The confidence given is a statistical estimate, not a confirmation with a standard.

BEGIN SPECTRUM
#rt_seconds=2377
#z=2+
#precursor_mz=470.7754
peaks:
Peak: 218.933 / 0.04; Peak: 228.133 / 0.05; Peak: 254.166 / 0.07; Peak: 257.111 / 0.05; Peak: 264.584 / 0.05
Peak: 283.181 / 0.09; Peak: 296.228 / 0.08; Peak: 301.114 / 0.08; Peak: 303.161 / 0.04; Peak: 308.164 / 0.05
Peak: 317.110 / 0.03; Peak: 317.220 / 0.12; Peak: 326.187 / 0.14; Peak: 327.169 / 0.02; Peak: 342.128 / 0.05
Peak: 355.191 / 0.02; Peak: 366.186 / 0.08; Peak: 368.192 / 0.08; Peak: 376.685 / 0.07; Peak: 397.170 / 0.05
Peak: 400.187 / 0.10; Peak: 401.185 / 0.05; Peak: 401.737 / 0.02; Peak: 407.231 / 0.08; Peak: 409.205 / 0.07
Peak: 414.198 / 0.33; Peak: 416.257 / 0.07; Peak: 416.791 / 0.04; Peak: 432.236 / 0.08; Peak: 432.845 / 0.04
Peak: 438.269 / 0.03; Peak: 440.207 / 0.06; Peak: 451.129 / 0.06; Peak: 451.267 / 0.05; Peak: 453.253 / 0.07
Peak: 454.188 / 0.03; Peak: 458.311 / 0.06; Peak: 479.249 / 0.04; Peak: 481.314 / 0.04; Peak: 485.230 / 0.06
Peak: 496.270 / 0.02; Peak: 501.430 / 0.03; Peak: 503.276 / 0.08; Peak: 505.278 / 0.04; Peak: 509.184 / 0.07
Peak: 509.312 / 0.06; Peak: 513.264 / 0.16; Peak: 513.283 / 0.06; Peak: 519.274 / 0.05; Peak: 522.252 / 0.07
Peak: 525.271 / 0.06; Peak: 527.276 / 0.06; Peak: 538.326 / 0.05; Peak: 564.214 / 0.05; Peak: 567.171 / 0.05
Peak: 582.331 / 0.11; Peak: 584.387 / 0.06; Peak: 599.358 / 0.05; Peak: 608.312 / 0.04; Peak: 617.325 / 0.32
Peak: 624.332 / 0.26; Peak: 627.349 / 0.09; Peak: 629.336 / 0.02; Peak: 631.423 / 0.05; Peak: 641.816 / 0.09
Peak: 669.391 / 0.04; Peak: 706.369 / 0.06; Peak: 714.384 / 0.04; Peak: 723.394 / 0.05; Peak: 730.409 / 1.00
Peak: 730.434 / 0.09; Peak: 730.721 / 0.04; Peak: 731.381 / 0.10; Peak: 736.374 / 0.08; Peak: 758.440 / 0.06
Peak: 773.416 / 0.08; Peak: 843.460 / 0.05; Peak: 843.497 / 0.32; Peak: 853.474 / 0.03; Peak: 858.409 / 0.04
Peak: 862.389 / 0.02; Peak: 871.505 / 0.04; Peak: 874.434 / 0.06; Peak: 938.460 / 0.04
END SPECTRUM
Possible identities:
1. PILNADVAK, firm, 99%
Elemental formula: C42H73N11O13
Share of listed intensity explained: 41%
Bonds covered: 7 of 8
Protein: 4-hydroxy-2-oxoglutarate aldolase/2-dehydro-3-deoxyphosphogluconate aldolase (CCNA_01562, A0A0H3C6Y5)
Protein positions: 98-106
Measured neutral mass: 939.536 Da
Residues whose order the peaks leave open: A8-K9
What each peak is:
317.220: y3
503.276: y5
617.325: y6
730.409: y7
843.497: y8
438.269: b4
509.312: b5
624.332: b6
723.394: b7
706.369: b7-NH3
296.228: a3
481.314: a5
301.114: internal-NAD
414.198: internal-LNAD

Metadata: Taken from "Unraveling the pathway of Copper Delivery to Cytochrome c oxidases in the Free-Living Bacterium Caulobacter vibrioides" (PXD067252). Sample: Caulobacter vibrioides NA1000. Sample details: strain: NA1000; material: whole cells. Digestion enzyme: trypsin. Mass spectrometer used: timsTOF Pro.